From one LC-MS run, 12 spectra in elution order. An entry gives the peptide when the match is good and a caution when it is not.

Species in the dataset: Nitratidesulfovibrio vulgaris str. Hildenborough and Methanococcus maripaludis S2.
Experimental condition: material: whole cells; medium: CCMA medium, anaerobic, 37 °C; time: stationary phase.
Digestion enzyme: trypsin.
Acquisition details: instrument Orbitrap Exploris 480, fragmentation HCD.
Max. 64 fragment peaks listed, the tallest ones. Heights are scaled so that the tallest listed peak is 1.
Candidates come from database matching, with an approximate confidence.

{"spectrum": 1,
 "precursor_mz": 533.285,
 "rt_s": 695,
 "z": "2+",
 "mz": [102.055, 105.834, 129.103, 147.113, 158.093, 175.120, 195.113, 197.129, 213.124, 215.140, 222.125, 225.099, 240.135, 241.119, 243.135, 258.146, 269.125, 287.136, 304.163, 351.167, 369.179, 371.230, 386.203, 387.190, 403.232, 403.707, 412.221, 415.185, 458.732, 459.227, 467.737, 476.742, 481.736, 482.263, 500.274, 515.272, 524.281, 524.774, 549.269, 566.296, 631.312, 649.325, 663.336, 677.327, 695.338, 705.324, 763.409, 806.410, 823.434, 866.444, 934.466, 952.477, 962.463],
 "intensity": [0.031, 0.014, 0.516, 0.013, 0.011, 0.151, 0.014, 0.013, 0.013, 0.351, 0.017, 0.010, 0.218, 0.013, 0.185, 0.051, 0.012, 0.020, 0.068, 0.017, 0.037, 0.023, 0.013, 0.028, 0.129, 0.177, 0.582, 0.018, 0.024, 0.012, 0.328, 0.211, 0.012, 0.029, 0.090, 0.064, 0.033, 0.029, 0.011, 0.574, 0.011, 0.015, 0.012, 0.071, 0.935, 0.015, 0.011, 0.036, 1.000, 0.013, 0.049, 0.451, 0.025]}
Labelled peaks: nothing assigned
What it could be: no reliable match

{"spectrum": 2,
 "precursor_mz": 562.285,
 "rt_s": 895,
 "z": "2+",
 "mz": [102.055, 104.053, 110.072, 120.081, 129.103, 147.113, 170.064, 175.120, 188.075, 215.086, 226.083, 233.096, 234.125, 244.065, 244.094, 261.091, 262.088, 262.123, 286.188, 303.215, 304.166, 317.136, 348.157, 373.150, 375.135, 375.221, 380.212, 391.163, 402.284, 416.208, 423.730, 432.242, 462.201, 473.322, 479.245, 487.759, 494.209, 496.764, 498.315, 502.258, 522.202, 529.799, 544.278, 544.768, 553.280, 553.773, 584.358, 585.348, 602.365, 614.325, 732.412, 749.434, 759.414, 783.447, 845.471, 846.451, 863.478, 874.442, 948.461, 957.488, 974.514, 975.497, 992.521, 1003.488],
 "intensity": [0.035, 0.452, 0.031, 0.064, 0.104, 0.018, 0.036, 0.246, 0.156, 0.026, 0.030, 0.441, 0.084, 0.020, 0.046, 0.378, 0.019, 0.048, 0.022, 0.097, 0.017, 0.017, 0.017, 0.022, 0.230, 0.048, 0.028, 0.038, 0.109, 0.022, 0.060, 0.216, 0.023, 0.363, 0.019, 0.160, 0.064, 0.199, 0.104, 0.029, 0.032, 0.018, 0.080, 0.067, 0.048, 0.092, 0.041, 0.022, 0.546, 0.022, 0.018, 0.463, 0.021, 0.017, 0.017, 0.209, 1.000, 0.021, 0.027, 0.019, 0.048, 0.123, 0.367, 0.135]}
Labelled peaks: nothing assigned
What it could be: no reliable match

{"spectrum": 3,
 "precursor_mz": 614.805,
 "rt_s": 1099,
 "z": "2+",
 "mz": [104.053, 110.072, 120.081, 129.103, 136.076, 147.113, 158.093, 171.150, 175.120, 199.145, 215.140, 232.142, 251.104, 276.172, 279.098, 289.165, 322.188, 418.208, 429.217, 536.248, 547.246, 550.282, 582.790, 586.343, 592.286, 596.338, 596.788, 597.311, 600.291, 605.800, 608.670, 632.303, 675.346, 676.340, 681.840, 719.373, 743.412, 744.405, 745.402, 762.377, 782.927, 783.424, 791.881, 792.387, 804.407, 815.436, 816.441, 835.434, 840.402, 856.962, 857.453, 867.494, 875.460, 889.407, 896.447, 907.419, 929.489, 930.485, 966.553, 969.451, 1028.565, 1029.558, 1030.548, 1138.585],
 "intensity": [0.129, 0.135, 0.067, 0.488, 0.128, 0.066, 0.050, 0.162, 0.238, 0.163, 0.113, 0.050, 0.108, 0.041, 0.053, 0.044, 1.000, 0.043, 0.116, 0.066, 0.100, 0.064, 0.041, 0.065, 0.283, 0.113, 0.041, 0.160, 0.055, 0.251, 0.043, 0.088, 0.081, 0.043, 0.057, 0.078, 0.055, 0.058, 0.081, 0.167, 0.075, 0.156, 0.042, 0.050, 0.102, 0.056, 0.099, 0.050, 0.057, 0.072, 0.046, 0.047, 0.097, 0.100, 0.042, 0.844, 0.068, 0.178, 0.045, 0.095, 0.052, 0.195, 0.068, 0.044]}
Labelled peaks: 120.08 -> imm F; 136.08 -> imm Y; 158.09 -> y1-17; 175.12 -> y1; 215.14 -> a2; 251.10 -> YD-28 internal; 279.10 -> YD internal; 322.19 -> y2; 429.22 -> y6(2+); 536.25 -> TRYD internal; 550.28 -> y8(2+); 605.80 -> parent-18(2+); 792.39 -> b6; 840.40 -> y6-17; 889.41 -> b7-18; 907.42 -> b7; 969.45 -> y7-17
What it could be:
1) EIETRYDFR, good
Modified residues: none | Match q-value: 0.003
Probably co-isolated: KFKAEVYVLSKEEGGR/3 at m/z 614.01, with 232.14 -> y2; 276.17 -> b2; 289.17 -> y3; 418.21 -> y4; 547.25 -> y5; 675.35 -> y6; 762.38 -> y7; 875.46 -> y8

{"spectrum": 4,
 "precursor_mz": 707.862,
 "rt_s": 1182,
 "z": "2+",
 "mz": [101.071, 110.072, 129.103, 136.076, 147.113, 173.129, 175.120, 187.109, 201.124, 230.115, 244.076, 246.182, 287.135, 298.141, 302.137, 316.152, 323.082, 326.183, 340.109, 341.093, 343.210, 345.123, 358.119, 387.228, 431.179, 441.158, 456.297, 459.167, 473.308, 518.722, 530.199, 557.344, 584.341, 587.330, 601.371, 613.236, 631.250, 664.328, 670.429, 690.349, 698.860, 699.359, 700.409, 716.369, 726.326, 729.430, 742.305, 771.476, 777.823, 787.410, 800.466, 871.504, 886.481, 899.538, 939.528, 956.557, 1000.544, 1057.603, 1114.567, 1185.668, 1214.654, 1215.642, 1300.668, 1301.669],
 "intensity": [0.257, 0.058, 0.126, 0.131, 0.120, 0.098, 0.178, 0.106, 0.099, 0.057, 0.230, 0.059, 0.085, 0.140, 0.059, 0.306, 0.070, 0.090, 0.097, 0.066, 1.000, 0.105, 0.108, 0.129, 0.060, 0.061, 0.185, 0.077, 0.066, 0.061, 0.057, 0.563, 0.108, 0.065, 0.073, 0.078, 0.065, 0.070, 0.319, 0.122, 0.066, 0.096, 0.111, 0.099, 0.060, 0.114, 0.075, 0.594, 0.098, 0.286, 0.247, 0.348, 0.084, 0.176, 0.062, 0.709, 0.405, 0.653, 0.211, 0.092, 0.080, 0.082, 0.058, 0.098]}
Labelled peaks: nothing assigned
What it could be: no peptide assigned
Seems to contain ions of: LSDVEAAQQNIVK/2 at m/z 707.89, with 147.11 -> y1; 201.12 -> b2; 246.18 -> y2; 316.15 -> b3; 473.31 -> y4; 601.37 -> y5; 729.43 -> y6; 800.47 -> y7; 871.50 -> y8; 1000.54 -> y9; 1301.67 -> y12

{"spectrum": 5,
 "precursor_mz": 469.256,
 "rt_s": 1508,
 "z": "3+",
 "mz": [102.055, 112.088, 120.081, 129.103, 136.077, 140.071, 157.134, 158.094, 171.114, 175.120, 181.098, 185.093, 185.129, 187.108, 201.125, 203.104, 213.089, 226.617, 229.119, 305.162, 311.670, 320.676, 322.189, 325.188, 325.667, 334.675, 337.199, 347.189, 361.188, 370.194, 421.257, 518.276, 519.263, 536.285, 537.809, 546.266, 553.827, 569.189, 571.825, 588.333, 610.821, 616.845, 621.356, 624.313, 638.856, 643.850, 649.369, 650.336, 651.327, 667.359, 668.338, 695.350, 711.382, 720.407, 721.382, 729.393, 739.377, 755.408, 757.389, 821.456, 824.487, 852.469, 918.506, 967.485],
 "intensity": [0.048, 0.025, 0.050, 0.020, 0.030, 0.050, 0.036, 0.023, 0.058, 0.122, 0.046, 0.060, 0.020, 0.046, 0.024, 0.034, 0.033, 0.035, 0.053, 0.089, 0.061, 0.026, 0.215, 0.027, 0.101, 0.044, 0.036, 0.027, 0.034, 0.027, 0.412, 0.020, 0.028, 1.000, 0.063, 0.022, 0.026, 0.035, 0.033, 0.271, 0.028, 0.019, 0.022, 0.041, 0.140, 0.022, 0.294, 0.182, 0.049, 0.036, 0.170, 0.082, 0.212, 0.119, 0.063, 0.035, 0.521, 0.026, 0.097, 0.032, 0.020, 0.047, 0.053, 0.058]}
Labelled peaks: nothing assigned
What it could be: unknown

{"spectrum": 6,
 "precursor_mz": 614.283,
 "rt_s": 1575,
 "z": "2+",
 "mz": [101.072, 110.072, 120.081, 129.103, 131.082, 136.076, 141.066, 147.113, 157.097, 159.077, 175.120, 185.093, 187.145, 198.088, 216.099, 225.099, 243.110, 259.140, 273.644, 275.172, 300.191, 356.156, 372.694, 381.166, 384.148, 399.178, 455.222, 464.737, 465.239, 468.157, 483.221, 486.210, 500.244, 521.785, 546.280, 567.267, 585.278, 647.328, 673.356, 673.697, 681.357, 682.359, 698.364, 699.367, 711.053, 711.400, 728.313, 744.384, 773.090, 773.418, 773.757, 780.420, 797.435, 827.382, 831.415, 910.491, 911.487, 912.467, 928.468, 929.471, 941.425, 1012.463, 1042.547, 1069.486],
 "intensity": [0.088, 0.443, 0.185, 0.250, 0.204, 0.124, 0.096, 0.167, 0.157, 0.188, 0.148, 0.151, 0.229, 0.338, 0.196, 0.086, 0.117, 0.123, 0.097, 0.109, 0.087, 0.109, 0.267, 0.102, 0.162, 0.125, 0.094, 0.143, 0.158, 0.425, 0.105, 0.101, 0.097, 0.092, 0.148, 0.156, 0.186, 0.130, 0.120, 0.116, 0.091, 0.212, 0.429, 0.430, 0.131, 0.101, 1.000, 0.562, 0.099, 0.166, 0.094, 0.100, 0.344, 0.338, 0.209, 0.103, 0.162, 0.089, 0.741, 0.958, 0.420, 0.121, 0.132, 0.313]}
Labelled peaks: nothing assigned
What it could be: no confident match
Seems to contain ions of: NFHSVLVLPSPTHYAR/3 at m/z 613.33, with 175.12 -> y1; 399.18 -> b3; 486.21 -> b4; 546.28 -> y4; 585.28 -> b5; 647.33 -> y5; 698.36 -> b6; 797.44 -> b7; 831.42 -> y7; 928.47 -> y8

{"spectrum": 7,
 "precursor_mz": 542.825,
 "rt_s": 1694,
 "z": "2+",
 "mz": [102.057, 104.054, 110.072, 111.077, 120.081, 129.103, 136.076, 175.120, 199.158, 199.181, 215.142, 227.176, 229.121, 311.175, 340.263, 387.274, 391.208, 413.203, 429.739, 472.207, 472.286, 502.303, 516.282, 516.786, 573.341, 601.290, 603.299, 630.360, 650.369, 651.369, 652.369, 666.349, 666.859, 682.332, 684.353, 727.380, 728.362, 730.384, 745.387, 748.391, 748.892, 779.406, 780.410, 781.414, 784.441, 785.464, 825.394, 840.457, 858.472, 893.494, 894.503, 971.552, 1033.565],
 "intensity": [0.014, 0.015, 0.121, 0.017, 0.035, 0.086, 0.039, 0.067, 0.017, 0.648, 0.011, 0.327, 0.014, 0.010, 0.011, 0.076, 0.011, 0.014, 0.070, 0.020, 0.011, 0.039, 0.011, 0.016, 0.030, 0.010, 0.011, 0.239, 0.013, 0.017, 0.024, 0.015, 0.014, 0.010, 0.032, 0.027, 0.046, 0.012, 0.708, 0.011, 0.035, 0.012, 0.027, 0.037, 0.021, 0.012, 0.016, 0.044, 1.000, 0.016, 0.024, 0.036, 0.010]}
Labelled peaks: 102.06 -> imm E; 175.12 -> y1; 199.18 -> a2; 227.18 -> b2; 229.12 -> VE internal; 429.74 -> y7(2+); 573.34 -> y4; 630.36 -> y5; 840.46 -> y7-18; 858.47 -> y7; 893.49 -> b8-17; 971.55 -> y8
What it could be:
1) ILVEGVK[+42.0106]ER, fair

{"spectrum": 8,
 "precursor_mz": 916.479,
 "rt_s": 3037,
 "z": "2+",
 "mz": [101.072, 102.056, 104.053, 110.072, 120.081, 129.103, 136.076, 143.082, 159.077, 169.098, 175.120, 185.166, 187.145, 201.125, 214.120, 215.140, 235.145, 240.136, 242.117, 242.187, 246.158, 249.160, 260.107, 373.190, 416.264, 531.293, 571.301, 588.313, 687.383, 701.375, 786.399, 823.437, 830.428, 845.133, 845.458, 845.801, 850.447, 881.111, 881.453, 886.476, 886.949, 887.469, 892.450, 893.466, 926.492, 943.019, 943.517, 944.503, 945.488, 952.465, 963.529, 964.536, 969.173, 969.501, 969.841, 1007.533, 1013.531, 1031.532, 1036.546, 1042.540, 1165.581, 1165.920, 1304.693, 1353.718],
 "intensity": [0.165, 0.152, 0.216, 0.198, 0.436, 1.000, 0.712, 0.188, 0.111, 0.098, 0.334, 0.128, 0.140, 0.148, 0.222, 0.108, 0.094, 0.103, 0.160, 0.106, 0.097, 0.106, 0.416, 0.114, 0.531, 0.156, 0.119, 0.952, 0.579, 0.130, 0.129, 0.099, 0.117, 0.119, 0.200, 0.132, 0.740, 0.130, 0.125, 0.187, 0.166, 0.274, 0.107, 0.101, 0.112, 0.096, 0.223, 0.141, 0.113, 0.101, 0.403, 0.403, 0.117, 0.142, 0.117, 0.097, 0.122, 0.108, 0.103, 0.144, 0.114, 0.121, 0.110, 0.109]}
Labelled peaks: nothing assigned
What it could be: no reliable match
Seems to contain ions of: MQIKAEEISKIIEEQIQSYEQRVEMSETGTVLYVGDGIAR/5 at m/z 915.07, with 175.12 -> y1; 246.16 -> y2; 260.11 -> b2; 373.19 -> b3; 416.26 -> y4; 588.31 -> y6; 687.38 -> y7; 850.45 -> y8; 963.53 -> y9

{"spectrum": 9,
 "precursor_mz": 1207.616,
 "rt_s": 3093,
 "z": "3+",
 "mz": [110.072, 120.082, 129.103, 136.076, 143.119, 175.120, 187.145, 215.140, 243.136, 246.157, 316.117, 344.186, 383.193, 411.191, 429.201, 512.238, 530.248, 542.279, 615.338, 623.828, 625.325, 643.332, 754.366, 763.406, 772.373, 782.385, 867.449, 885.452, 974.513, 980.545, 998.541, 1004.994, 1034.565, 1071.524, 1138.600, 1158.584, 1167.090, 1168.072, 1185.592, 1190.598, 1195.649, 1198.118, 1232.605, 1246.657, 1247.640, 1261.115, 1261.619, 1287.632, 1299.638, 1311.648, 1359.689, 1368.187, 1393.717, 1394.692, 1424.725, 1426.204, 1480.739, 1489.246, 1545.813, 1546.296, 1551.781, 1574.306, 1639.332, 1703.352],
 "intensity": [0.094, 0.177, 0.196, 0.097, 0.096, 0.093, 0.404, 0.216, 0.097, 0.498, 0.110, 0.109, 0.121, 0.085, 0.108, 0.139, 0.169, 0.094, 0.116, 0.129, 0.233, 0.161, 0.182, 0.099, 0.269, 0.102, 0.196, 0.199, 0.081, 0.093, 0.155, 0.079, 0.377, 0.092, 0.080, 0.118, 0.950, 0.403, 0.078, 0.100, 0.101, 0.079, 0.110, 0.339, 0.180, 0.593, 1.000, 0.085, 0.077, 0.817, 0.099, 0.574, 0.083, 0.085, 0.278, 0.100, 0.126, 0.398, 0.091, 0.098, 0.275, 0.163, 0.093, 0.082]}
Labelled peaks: nothing assigned
What it could be: not identified
Seems to contain ions of: TIEEGIELLTGMPAGVRGEDGTFPDGTLFALADAR/3 at m/z 1207.28, with 175.12 -> y1; 215.14 -> b2; 246.16 -> y2; 530.25 -> b5; 643.33 -> b6; 763.41 -> y7; 772.37 -> b7; 885.45 -> b8; 998.54 -> b9; 1034.57 -> y10; 1393.72 -> y13; 1551.78 -> y15

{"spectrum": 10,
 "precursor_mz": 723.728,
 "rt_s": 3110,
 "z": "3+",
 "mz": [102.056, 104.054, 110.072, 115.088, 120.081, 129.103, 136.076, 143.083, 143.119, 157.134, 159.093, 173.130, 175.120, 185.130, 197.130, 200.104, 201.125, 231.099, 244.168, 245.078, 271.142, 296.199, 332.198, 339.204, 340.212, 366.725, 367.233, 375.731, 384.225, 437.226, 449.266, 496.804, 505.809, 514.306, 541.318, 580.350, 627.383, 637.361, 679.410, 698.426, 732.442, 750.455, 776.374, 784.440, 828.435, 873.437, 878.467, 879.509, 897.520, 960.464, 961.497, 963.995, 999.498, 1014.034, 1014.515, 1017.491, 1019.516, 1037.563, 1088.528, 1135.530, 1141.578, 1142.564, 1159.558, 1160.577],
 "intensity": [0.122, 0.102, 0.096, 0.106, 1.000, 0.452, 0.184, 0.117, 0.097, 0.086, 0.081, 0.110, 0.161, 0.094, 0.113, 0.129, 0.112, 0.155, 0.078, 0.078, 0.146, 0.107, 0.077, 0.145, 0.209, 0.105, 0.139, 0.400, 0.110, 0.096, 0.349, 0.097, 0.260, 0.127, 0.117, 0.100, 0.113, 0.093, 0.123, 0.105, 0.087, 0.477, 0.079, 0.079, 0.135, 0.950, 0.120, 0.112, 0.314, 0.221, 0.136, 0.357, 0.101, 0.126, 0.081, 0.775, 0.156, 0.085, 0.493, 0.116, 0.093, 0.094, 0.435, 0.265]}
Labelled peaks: nothing assigned
What it could be: none found

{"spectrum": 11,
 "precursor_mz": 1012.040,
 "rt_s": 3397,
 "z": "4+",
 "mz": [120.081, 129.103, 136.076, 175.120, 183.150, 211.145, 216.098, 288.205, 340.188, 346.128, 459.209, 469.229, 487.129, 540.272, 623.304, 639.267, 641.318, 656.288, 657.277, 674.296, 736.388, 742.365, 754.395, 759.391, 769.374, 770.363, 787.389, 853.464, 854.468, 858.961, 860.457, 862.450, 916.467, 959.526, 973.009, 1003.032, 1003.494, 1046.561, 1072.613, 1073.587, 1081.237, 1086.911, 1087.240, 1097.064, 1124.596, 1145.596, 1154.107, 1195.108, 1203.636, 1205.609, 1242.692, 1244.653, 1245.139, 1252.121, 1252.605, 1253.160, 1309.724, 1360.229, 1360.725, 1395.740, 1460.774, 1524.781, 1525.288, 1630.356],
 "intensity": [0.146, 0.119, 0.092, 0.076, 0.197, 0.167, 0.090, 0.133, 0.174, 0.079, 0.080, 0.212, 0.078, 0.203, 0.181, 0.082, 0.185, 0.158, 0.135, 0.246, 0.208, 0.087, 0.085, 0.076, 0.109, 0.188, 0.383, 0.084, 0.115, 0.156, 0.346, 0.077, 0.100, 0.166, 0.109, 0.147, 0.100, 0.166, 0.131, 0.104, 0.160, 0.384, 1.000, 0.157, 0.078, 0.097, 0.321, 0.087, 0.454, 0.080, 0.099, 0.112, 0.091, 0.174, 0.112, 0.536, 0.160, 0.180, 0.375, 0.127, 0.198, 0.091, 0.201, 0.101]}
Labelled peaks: nothing assigned
What it could be: no reliable match

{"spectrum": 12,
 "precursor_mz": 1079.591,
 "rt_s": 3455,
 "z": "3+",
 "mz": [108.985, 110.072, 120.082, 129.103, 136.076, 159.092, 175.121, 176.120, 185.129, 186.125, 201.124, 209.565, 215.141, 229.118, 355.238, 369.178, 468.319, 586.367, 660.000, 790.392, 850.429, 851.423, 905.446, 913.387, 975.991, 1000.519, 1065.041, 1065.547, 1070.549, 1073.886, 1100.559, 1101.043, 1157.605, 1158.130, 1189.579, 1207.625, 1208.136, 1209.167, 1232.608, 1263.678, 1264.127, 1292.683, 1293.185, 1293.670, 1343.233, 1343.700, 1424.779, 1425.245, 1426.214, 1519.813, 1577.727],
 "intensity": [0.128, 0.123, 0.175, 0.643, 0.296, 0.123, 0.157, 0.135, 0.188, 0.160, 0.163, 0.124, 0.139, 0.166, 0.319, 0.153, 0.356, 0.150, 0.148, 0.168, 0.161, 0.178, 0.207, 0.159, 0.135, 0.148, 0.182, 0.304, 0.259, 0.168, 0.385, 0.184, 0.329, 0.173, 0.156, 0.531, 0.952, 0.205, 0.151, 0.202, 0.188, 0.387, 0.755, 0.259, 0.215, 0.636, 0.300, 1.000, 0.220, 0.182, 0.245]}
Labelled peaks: nothing assigned
What it could be: unknown